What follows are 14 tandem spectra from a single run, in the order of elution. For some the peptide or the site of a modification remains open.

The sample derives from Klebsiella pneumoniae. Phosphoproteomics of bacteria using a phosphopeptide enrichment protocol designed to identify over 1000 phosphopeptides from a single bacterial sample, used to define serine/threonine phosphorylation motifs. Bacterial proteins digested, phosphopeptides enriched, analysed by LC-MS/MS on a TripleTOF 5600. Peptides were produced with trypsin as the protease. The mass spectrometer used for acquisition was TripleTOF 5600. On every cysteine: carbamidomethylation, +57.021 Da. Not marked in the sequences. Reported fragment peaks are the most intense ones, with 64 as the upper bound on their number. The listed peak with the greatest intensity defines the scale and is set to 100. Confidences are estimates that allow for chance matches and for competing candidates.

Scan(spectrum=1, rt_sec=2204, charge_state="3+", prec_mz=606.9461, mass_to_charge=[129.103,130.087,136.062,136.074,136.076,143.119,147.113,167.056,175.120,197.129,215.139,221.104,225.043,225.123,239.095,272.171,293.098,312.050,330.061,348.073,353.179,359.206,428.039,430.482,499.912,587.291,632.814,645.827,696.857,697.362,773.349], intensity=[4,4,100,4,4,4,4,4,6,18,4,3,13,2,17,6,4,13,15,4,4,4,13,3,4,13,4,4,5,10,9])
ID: ELQESFGGPTGENNSPR
How sure: 0.90
Molecular formula: C75H115N23O30; Bond coverage: 5 of 16; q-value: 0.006
Fragment annotation:
* 175.120 = y1
* 272.171 = y2
* 359.206 = y3
* 587.291 = y5
* 773.349 = y7
* 225.123 = b2-H2O
* 353.179 = b3-H2O
* 215.139 = a2

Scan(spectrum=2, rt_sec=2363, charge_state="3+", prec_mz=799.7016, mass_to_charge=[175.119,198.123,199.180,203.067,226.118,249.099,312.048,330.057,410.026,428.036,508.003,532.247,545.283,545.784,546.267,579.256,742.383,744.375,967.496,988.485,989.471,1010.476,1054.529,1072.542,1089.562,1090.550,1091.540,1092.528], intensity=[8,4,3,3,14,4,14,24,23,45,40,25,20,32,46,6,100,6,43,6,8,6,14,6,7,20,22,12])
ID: ALM(ox)VHVGGDNM(ox)ADSPQPLGGGGER
How sure: 0.90
Molecular formula: C97H157N31O36S2; Bond coverage: 7 of 23; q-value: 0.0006
Fragment annotation:
* 175.119 = y1
* 532.247 = y6
* 742.383 = y8
* 967.496 = y10
* 1054.529 = y11
* 1010.476 = b10
* 579.256 = b11++

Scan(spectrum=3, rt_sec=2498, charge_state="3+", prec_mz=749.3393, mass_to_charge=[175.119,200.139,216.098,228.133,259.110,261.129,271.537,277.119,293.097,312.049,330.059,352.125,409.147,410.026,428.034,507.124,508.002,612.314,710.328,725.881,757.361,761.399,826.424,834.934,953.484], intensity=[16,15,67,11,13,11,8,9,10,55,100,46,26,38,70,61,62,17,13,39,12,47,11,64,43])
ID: (pyro)-QNS(ph)GGAFANINRPVSGATHER
How sure: 0.90
Molecular formula: C90H141N32O34P; Bond coverage: 8 of 20; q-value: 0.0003
Fragment annotation:
* 175.119 = y1
* 757.361 = y7
* 953.484 = y9
* 612.314 = y11++
* 725.881 = y13++
* 761.399 = y14++
* 834.934 = y15++
* 507.124 = b5
* 826.424 = y15-NH3++
* 352.125 = b4-H3PO4
* 409.147 = b5-H3PO4
* 200.139 = NI-CO internal
* 216.098 = SGA internal
* 228.133 = NI internal

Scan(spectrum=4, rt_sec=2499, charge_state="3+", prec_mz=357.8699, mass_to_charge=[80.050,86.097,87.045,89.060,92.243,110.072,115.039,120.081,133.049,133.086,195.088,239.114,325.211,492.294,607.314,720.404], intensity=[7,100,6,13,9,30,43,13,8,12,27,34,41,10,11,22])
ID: LTHIDFVRA
How sure: 0.90
Molecular formula: C49H78N14O13; Bond coverage: 3 of 8; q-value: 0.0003
Fragment annotation:
* 492.294 = y4
* 607.314 = y5
* 720.404 = y6
* 239.114 = TH internal
* 86.097 = Imm-L/I
* 110.072 = Imm-H
* 120.081 = Imm-F

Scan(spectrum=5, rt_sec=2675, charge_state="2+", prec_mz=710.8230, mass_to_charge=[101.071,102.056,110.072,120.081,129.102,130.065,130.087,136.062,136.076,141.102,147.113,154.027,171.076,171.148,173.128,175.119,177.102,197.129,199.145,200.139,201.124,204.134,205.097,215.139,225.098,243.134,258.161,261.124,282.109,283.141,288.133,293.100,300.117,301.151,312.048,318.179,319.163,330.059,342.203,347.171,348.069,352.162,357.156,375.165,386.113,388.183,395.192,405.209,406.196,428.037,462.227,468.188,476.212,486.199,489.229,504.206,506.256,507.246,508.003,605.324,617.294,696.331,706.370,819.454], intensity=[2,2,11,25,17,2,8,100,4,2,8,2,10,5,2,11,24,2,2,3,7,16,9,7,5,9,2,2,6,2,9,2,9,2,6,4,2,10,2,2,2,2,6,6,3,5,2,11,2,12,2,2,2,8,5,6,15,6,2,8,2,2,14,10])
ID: GFT(ph)SEITVTSNGK
How sure: 0.85
Not ruled out: GFTS(ph)EITVTSNGK (0.15)
The fragments leave the site open.
Molecular formula: C57H94N15O25P; Bond coverage: 10 of 12; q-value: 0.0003
Fragment annotation for the first candidate:
* 147.113 = y1
* 204.134 = y2
* 318.179 = y3
* 405.209 = y4
* 506.256 = y5
* 605.324 = y6
* 706.370 = y7
* 819.454 = y8
* 205.097 = b2
* 386.113 = b3
* 129.102 = y1-H2O
* 130.087 = y1-NH3
* 301.151 = y3-NH3
* 388.183 = y4-NH3
* 489.229 = y5-NH3
* 288.133 = b3-H3PO4
* 375.165 = b4-H3PO4
* 504.206 = b5-H3PO4
* 617.294 = b6-H3PO4
* 177.102 = a2
* 102.056 = Imm-E
* 120.081 = Imm-F

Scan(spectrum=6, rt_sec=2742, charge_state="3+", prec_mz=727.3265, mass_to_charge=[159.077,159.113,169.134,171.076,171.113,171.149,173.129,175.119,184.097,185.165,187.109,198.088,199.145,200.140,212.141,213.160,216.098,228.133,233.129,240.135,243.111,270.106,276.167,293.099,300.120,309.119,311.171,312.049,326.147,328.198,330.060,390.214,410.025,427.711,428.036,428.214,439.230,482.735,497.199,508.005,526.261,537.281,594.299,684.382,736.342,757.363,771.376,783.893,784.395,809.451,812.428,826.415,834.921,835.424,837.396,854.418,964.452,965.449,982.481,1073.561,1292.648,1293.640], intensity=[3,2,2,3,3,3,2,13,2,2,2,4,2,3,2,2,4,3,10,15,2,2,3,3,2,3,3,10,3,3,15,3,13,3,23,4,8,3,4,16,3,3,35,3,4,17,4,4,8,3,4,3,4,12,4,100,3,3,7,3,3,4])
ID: GTVSTESGALS(ph)QQPYGFNTR
How sure: 0.65
Not ruled out: GTVSTES(ph)GALSQQPYGFNTR (0.15); GTVS(ph)TESGALSQQPYGFNTR (0.10); GTVST(ph)ESGALSQQPYGFNTR (0.10)
The fragments leave the site open.
Fragment annotation for the first candidate:
* 175.119 = y1
* 276.167 = y2
* 390.214 = y3
* 537.281 = y4
* 594.299 = y5
* 757.363 = y6
* 854.418 = y7
* 427.711 = y7++
* 982.481 = y8
* 159.077 = b2
* 837.396 = y7-NH3
* 965.449 = y8-NH3
* 482.735 = y8-H2O++
* 1292.648 = y11-H3PO4
* 240.135 = b3-H2O
* 428.214 = b5-H2O
* 159.113 = VS-CO internal
* 187.109 = VS internal
* 198.088 = NT-H2O internal
* 216.098 = NT internal
* 1293.640 = y11-H3PO4 isotope

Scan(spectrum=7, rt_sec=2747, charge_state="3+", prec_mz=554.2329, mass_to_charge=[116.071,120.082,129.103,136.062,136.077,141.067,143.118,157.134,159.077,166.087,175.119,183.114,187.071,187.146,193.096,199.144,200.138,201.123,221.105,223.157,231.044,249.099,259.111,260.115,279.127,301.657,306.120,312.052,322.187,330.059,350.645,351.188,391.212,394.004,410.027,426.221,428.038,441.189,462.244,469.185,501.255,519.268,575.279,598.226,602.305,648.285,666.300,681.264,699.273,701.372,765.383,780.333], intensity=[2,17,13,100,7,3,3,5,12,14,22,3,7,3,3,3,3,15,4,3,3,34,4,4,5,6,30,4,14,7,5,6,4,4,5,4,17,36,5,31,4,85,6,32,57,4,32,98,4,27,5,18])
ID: (pyro)-QHGYETVVM(ox)GAS(ph)FR
How sure: 0.99
Molecular formula: C69H102N19O25PS; Bond coverage: 7 of 13; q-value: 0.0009
Fragment annotation:
* 175.119 = y1
* 322.187 = y2
* 249.099 = b2
* 306.120 = b3
* 469.185 = b4
* 598.226 = b5
* 699.273 = b6
* 391.212 = y3-H3PO4
* 462.244 = y4-H3PO4
* 519.268 = y5-H3PO4
* 666.300 = y6-H3PO4
* 681.264 = b6-H2O
* 780.333 = b7-H2O
* 221.105 = a2
* 441.189 = a4
* 183.114 = TV-H2O internal
* 199.144 = VV internal
* 201.123 = TV internal
* 120.082 = Imm-F
* 136.077 = Imm-Y

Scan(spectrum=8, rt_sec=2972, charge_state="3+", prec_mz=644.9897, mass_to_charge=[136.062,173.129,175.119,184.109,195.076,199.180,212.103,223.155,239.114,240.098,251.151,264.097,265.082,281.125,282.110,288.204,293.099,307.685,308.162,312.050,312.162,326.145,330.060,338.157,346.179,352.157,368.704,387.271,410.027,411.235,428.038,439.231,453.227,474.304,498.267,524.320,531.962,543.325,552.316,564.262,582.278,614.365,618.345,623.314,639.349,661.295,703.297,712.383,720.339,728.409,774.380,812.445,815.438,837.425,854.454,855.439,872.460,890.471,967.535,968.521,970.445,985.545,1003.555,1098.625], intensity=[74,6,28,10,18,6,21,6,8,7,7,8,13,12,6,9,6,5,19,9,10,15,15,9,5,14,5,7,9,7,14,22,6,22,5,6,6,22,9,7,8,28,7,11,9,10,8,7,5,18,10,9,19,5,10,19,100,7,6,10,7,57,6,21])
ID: NPSISTHLLGSNAS(ph)SVIR
How sure: 0.95
Molecular formula: C78H134N25O30P; Bond coverage: 6 of 17
Fragment annotation:
* 175.119 = y1
* 288.204 = y2
* 387.271 = y3
* 474.304 = y4
* 970.445 = y9
* 212.103 = b2
* 543.325 = y5-H3PO4
* 614.365 = y6-H3PO4
* 307.685 = y6-H3PO4++
* 728.409 = y7-H3PO4
* 815.438 = y8-H3PO4
* 872.460 = y9-H3PO4
* 985.545 = y10-H3PO4
* 1098.625 = y11-H3PO4
* 618.345 = y12-H3PO4++
* 712.383 = y14-H3PO4++
* 812.445 = y16-H3PO4++
* 195.076 = b2-NH3
* 281.125 = b3-H2O
* 282.110 = b3-NH3
* 720.339 = b7-NH3
* 184.109 = a2
* 223.155 = HL-CO internal
* 239.114 = TH internal
* 251.151 = HL internal
* 326.145 = STH internal
* 439.231 = ISTH internal
* 623.314 = PSISTH internal

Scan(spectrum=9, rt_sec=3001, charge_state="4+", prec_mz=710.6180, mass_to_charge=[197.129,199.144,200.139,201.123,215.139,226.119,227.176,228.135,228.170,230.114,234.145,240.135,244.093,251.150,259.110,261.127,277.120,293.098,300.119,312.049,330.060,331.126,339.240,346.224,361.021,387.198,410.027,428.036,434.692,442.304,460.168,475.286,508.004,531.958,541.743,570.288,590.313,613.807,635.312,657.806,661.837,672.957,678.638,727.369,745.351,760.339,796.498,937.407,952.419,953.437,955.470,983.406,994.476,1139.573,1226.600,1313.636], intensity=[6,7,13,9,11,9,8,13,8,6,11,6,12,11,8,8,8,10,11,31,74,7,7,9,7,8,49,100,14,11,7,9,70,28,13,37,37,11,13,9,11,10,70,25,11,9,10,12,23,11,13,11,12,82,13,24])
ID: LTKVGPISVGPSGGEFSSPSDLHDQLSK
How sure: 0.90
Molecular formula: C124H199N33O43; Bond coverage: 11 of 27; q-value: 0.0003
Fragment annotation:
* 234.145 = y2
* 475.286 = y4
* 590.313 = y5
* 727.369 = y6
* 955.470 = y8
* 1139.573 = y10
* 570.288 = y10++
* 1226.600 = y11
* 613.807 = y11++
* 1313.636 = y12
* 215.139 = b2
* 442.304 = b4
* 796.498 = b8
* 197.129 = b2-H2O
* 346.224 = b7-H2O++
* 244.093 = GGE internal
* 300.119 = PSD internal
* 331.126 = SGGE internal

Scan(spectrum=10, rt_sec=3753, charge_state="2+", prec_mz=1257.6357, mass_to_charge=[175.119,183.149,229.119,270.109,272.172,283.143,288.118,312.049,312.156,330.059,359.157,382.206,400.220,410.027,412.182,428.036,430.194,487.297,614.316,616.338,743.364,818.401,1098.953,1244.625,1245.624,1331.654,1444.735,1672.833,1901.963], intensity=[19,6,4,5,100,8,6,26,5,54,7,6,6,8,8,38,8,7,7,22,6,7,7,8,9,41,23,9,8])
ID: AASEAIAEVEVISANQLSDEQLAR
How sure: 0.99
Molecular formula: C105H176N30O41; Bond coverage: 12 of 23; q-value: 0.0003
Fragment annotation:
* 175.119 = y1
* 487.297 = y4
* 616.338 = y5
* 818.401 = y7
* 1244.625 = y11
* 1331.654 = y12
* 1444.735 = y13
* 1672.833 = y15
* 359.157 = b4
* 430.194 = b5
* 614.316 = b7
* 743.364 = b8
* 412.182 = b5-H2O
* 270.109 = ASE-H2O internal
* 288.118 = ASE internal
* 1245.624 = y11 isotope

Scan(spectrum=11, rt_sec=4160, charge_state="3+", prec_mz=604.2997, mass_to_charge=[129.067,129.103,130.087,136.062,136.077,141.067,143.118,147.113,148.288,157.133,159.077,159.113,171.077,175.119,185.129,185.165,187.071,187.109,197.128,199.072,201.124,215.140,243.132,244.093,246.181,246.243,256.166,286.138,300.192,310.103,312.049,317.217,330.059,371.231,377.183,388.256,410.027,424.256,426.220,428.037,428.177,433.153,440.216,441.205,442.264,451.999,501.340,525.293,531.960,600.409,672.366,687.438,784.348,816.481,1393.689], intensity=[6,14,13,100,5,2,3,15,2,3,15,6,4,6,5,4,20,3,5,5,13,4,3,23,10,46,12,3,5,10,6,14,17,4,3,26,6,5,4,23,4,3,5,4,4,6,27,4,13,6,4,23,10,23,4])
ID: AGDLTQS(ph)EIESVIAAVK
How sure: 0.65
Not ruled out: AGDLT(ph)QSEIESVIAAVK (0.30)
The fragments leave the site open.
Fragment annotation for the first candidate:
* 147.113 = y1
* 246.181 = y2
* 317.217 = y3
* 159.113 = y3++
* 388.256 = y4
* 501.340 = y5
* 600.409 = y6
* 687.438 = y7
* 816.481 = y8
* 129.067 = b2
* 244.093 = b3
* 129.103 = y1-H2O
* 130.087 = y1-NH3
* 300.192 = y3-NH3
* 371.231 = y4-NH3
* 440.216 = b5-H2O
* 784.348 = b8-H3PO4
* 256.166 = IAA internal
* 286.138 = GDL internal

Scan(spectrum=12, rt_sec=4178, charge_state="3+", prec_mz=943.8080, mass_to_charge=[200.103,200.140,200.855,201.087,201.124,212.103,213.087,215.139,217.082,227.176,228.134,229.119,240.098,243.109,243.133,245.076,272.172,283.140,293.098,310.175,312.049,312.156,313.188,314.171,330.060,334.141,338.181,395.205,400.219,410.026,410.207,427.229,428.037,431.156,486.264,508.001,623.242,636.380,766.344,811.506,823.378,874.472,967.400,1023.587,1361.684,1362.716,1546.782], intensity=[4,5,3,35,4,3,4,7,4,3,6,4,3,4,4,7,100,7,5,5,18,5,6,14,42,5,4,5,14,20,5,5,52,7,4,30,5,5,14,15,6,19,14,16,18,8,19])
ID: AEIAQNLWDEIGQGSTEITHVNLYK
How sure: 0.90
Molecular formula: C125H193N33O42; Bond coverage: 7 of 24; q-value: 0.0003
Fragment annotation:
* 310.175 = y2
* 636.380 = y5
* 874.472 = y7
* 1361.684 = y12
* 1546.782 = y14
* 201.087 = b2
* 314.171 = b3

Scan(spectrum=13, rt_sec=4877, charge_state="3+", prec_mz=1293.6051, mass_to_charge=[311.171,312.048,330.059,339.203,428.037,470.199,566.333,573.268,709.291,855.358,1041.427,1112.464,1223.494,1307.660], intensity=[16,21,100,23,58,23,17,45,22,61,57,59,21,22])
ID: GTFPQLNLAPVNFDALFM(ox)NYLQQQAGEGAEQHQDA
How sure: 0.60
Fragment annotation:
* 470.199 = y4
* 855.358 = y8
* 1041.427 = y10
* 1112.464 = y11
* 709.291 = y6-H2O
* 1223.494 = y12-NH3
* 311.171 = PVN internal
* 339.203 = PQL internal
* 566.333 = PQLNL internal
* 573.268 = PVNFD internal

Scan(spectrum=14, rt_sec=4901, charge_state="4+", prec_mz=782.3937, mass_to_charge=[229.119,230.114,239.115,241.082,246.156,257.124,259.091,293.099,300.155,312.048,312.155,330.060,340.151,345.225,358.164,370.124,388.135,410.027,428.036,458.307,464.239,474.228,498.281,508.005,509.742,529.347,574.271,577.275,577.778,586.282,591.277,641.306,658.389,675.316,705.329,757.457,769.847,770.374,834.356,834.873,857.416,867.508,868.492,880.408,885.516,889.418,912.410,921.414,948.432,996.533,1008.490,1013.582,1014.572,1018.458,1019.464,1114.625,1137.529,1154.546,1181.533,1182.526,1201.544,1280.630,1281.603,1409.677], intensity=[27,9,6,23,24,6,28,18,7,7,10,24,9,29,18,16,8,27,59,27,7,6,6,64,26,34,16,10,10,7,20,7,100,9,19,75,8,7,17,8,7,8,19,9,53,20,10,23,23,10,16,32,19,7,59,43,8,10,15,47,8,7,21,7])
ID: QPDIHTLCAYVEEEVDLTQQVEALVAR
How sure: 0.90
Molecular formula: C135H216N36O47S; Bond coverage: 9 of 26; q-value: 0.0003
Fragment annotation:
* 246.156 = y2
* 345.225 = y3
* 458.307 = y4
* 529.347 = y5
* 658.389 = y6
* 757.457 = y7
* 885.516 = y8
* 1013.582 = y9
* 1114.625 = y10
* 867.508 = y8-H2O
* 868.492 = y8-NH3
* 498.281 = y9-H2O++
* 675.316 = b6-NH3
* 948.432 = b8-NH3
* 474.228 = b8-H2O++
* 1019.464 = b9-NH3
* 509.742 = b9-H2O++
* 1181.533 = b10-H2O
* 1182.526 = b10-NH3
* 591.277 = b10-H2O++
* 1281.603 = b11-NH3
* 641.306 = b11-NH3++
* 705.329 = b12-H2O++
* 769.847 = b13-H2O++
* 834.873 = b14-NH3++
* 229.119 = DI internal
* 230.114 = TQ internal
* 239.115 = HT internal
* 241.082 = EE-H2O internal
* 257.124 = QQ internal
* 259.091 = EE internal
* 300.155 = VEA internal
* 340.151 = VEE-H2O internal
* 358.164 = VEE internal
* 370.124 = EEE-H2O internal
* 388.135 = EEE internal